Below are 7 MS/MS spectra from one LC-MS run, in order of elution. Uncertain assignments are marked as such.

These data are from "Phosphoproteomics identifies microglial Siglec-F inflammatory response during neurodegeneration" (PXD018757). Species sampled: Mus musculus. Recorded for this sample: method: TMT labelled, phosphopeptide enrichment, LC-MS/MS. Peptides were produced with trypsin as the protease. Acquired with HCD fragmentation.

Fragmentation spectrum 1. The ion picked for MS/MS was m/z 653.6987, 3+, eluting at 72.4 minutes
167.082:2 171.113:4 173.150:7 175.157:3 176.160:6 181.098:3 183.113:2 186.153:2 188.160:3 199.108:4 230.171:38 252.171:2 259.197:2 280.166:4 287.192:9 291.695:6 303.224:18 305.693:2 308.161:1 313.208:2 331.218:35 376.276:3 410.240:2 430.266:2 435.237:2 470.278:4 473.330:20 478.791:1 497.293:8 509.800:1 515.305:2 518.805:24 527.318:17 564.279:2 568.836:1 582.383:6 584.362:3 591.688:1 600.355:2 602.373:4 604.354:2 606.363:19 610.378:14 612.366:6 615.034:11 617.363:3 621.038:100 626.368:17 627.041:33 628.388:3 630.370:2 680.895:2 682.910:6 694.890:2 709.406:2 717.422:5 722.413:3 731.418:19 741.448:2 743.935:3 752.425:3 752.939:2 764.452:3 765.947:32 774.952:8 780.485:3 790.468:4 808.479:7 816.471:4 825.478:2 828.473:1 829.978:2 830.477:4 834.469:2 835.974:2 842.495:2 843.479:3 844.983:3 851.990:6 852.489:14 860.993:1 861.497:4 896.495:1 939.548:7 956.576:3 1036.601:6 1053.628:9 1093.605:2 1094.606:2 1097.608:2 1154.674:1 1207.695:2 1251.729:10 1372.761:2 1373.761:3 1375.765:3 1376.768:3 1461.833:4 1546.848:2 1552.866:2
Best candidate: [+229.1629]-TPS[+79.9663]LPTPPTREPK[+229.1629]
Est. probability: 0.90
Alternatives: [+229.1629]-TPSLPT[+79.9663]PPTREPK[+229.1629] (0.10)
These differ only in where the modification sits.
Error: +5.0 ppm
Bond coverage: 10 of 12
From protein: Microtubule-associated protein tau (Mapt, P10637)
Observed mass: 1958.074 Da
Residues the ladder does not order: P2-S3, T9-R10
Peaks accounted for (first sequence): 171.113: internal-PT-CO, 181.098: internal-PT-H2O, 199.108: internal-PT, 230.171: tag ion, 303.224: a1, 331.218: b1, 376.276: y1, 430.266: y5(2+), 470.278: y6-NH3(2+), 473.330: y2, 478.791: y6(2+), 497.293: b3-H3PO4, 518.805: y7-NH3(2+), 527.318: y7(2+), 568.836: y8-H2O(2+), 584.362: y3-H2O, 602.373: y3, 610.378: b4-H3PO4, 617.363: y9-H2O(2+), 621.038: prec-H3PO4(3+), 626.368: y9(2+), 630.370: b10-H3PO4(2+), 682.910: y10(2+), 694.890: b11-H3PO4(2+), 717.422: y11-H3PO4(2+), 741.448: y4-NH3, 765.947: y12-H3PO4(2+), 808.479: b6-H3PO4, 842.495: y5-NH3, 939.548: y6-NH3, 956.576: y6, 1036.601: y7-NH3, 1053.628: y7, 1154.674: y8, 1251.729: y9

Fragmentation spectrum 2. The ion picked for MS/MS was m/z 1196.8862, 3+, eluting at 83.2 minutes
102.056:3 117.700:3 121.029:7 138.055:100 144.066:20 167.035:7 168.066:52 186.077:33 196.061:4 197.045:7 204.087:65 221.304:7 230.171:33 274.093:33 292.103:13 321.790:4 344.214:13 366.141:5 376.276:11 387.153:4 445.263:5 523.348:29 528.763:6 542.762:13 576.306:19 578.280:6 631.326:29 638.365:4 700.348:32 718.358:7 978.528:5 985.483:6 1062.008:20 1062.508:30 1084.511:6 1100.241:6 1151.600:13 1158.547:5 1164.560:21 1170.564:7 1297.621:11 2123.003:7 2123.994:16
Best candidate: [+229.1629]-NTADSPT[+79.9663]GEAAAAPGPSSSAC[+57.0215]LDAGRNDDFK[+229.1629]
Est. probability: 0.60
Alternatives: [+229.1629]-NTADS[+79.9663]PTGEAAAAPGPSSSAC[+57.0215]LDAGRNDDFK[+229.1629] (0.30)
These differ only in where the modification sits.
From protein: NHS-like protein 2 (Nhsl2, B1AXH1)
Observed mass: 3587.637 Da
Peaks accounted for (first sequence): 102.056: imm(E), 230.171: tag ion, 344.214: b1, 376.276: y1, 445.263: b2, 523.348: y2, 576.306: y8(2+), 631.326: b4, 700.348: b5-H2O, 718.358: b5, 1062.008: y18(2+), 1062.508: y18(2+) M+1, 1084.511: b9-H3PO4, 1151.600: y8, 1297.621: b12-H3PO4, 2123.003: y18, 2123.994: y18 M+1

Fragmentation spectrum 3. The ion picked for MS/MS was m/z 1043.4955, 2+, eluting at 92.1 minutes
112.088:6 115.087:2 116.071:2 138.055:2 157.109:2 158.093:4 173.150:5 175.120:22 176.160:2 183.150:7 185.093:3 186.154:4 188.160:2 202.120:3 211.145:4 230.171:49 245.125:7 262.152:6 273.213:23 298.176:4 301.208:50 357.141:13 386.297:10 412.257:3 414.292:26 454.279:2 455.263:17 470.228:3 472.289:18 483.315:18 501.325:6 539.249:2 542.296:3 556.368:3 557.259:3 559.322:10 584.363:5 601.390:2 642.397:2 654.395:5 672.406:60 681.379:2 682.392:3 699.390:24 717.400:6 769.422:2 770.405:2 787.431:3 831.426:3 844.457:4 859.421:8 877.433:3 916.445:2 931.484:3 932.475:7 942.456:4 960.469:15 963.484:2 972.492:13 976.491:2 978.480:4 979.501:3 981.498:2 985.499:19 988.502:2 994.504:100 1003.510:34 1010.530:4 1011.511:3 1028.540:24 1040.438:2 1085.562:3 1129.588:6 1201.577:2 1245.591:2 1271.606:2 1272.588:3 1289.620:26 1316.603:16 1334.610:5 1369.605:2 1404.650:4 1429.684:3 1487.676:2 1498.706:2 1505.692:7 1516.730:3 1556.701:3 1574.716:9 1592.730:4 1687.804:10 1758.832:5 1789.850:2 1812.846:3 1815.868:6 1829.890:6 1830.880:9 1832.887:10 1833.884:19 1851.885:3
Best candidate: [+229.1629]-ALST[+79.9663]DC[+57.0215]TPSGDLSPLSR
Est. probability: 0.50
Alternatives: [+229.1629]-ALS[+79.9663]TDC[+57.0215]TPSGDLSPLSR (0.45)
These differ only in where the modification sits.
From protein: Arf-GAP with GTPase, ANK repeat and PH domain-containing protein 2 (Agap2, Q3UHD9)
Observed mass: 2084.976 Da
Peaks accounted for (first sequence): 112.088: imm(R-NH3), 157.109: y1-H2O, 158.093: y1-NH3, 175.120: y1, 183.150: internal-PL-CO, 185.093: internal-PS, 211.145: internal-PL, 230.171: tag ion, 245.125: y2-NH3, 262.152: y2, 273.213: a1, 298.176: internal-LSP, 301.208: b1, 357.141: internal-PSGD, 386.297: a2, 414.292: b2, 454.279: y4-H2O, 455.263: y4-NH3, 470.228: internal-PSGDL, 472.289: y4, 483.315: b3-H2O, 501.325: b3, 542.296: y5-NH3, 557.259: internal-PSGDLS, 559.322: y5, 584.363: b4-H3PO4, 654.395: y6-H2O, 672.406: y6, 699.390: b5-H3PO4, 769.422: y7-H2O, 770.405: y7-NH3, 787.431: y7, 844.457: y8, 859.421: b6-H3PO4, 931.484: y9, 960.469: b7-H3PO4, 994.504: prec-H3PO4(2+), 1010.530: y10-H2O, 1011.511: y10-NH3, 1028.540: y10, 1040.438: b7-H2O, 1129.588: y11, 1201.577: b10-H3PO4, 1271.606: y12-H2O, 1272.588: y12-NH3, 1289.620: y12, 1316.603: b11-H3PO4, 1404.650: y13, 1429.684: b12-H3PO4, 1487.676: y14-H3PO4, 1516.730: b13-H3PO4, 1574.716: y15-H3PO4, 1687.804: y16-H3PO4

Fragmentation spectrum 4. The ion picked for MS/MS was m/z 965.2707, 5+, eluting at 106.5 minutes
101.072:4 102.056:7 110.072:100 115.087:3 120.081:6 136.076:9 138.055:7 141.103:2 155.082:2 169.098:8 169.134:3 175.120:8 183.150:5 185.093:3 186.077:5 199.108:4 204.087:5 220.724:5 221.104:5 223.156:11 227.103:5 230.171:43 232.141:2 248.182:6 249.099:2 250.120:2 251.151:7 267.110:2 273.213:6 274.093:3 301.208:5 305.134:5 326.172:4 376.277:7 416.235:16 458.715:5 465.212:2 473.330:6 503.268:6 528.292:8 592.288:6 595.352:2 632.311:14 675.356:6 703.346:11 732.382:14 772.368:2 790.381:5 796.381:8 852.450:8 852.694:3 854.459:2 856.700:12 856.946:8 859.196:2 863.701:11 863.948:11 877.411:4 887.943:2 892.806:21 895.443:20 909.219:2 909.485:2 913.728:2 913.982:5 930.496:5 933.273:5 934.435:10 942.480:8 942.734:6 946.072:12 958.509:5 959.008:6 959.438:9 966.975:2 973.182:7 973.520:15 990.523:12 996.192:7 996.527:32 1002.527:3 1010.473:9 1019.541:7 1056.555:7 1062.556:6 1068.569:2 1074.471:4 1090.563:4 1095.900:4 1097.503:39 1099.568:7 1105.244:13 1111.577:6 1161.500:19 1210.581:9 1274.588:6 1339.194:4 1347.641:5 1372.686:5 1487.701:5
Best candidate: [+229.1629]-ADSEASSGPLLDDK[+229.1629]ASSK[+229.1629]NDLQS[+79.9663]PTEHISDYGFGGVM[+15.9949]GR
Est. probability: 0.60
Alternatives: [+229.1629]-ADSEASSGPLLDDK[+229.1629]ASS[+79.9663]K[+229.1629]NDLQSPTEHISDYGFGGVM[+15.9949]GR (0.15); [+229.1629]-ADSEASSGPLLDDK[+229.1629]AS[+79.9663]SK[+229.1629]NDLQSPTEHISDYGFGGVM[+15.9949]GR (0.15); [+229.1629]-ADSEASSGPLLDDK[+229.1629]ASSK[+229.1629]NDLQSPT[+79.9663]EHISDYGFGGVM[+15.9949]GR (0.15)
These differ only in where the modification sits.
From protein: SLIT-ROBO Rho GTPase-activating protein 3 (Srgap3, Q812A2)
Observed mass: 4821.317 Da
Peaks accounted for (first sequence): 101.072: imm(Q), 102.056: imm(E), 110.072: imm(H), 120.081: imm(F), 136.076: imm(Y), 175.120: y1, 230.171: tag ion, 232.141: y2, 273.213: a1, 301.208: b1, 416.235: b2, 465.212: internal-PTEH, 503.268: b3, 528.292: y6-CH4SO, 592.288: y6, 632.311: b4, 675.356: a5, 703.346: b5, 732.382: y8-CH4SO, 772.368: b6-H2O, 790.381: b6, 796.381: y8, 854.459: b19(3+), 877.411: b7, 892.806: b20(3+), 895.443: y9-CH4SO, 913.982: b14-H2O(2+), 930.496: b21(3+), 934.435: b8, 958.509: b15(2+), 959.008: b15(2+) M+1, 959.438: y9, 973.182: b22(3+), 973.520: b22(3+) M+1, 1010.473: y10-CH4SO, 1074.471: y10, 1097.503: y11-CH4SO, 1161.500: y11, 1210.581: y12-CH4SO, 1274.588: y12, 1347.641: y13-CH4SO, 1372.686: b12, 1487.701: b13

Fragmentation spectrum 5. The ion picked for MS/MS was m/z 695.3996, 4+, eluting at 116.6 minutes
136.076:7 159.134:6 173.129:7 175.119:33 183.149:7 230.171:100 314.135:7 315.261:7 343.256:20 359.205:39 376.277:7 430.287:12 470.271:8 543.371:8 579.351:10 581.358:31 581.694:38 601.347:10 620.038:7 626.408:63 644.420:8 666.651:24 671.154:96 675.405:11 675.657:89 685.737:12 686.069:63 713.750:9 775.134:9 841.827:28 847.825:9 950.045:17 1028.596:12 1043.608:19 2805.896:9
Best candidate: [+229.1629]-LSLTPT[+79.9663]DVK[+229.1629]ELPTK[+229.1629]EPSR
Est. probability: 0.45
Alternatives: [+229.1629]-LSLT[+79.9663]PTDVK[+229.1629]ELPTK[+229.1629]EPSR (0.45)
These differ only in where the modification sits.
From protein: Ataxin-2-like protein (Atxn2l, Q7TQH0)
Observed mass: 2777.569 Da
Peaks accounted for (first sequence): 175.119: y1, 230.171: tag ion, 314.135: internal-EPS, 315.261: a1, 343.256: b1, 359.205: y3, 430.287: b2, 543.371: b3, 581.358: y11(3+), 581.694: y11(3+) M+1, 626.408: b4-H2O, 644.420: b4, 1043.608: y7

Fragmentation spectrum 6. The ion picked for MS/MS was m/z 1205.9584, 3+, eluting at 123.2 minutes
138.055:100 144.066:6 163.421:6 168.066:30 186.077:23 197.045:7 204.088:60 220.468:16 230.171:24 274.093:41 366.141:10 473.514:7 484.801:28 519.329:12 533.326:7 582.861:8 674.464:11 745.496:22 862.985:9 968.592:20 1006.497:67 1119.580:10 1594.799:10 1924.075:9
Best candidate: [+229.1629]-SK[+229.1629]APGS[+79.9663]PVSSLSADQASSSTLLPLNSGEFSR
Est. probability: 0.90
Error: +8.3 ppm
Bond coverage: 5 of 30
From protein: Tether containing UBX domain for GLUT4 (Aspscr1, Q8VBT9)
Observed mass: 3614.853 Da
Residues the ladder does not order: S1-K2, P4-A16, S17-L21, P23-R31
Peaks accounted for: 230.171: tag ion, 484.801: b6-H3PO4(2+), 533.326: b7-H3PO4(2+), 582.861: b8-H3PO4(2+), 674.464: b2, 745.496: b3, 862.985: b14-H3PO4(2+), 968.592: b6-H3PO4, 1006.497: y9, 1119.580: y10, 1594.799: y15, 1924.075: b16-H3PO4

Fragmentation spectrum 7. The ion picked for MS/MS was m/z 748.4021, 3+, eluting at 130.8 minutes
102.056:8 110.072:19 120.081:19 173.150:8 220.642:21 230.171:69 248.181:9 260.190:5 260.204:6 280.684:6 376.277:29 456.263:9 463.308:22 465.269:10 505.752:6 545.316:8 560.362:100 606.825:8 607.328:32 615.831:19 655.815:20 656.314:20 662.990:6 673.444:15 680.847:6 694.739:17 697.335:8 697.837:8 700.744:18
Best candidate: [+229.1629]-SLDRLDS[+79.9663]VDM[+15.9949]LLPSK[+229.1629]
Est. probability: 0.95
Error: +7.1 ppm
Bond coverage: 7 of 14
From protein: Disks large-associated protein 4 (Dlgap4, B1AZP2)
Observed mass: 2242.184 Da
Residues the ladder does not order: S1-D3, R4-D6, S7-D9, M10-L11
Peaks accounted for: 230.171: tag ion, 280.684: y3(2+), 376.277: y1, 456.263: b6-H2O(2+), 463.308: y2, 465.269: b6(2+), 545.316: b3, 560.362: y3, 606.825: b9-H3PO4(2+), 655.815: b9(2+), 656.314: b9(2+) M+1, 673.444: y4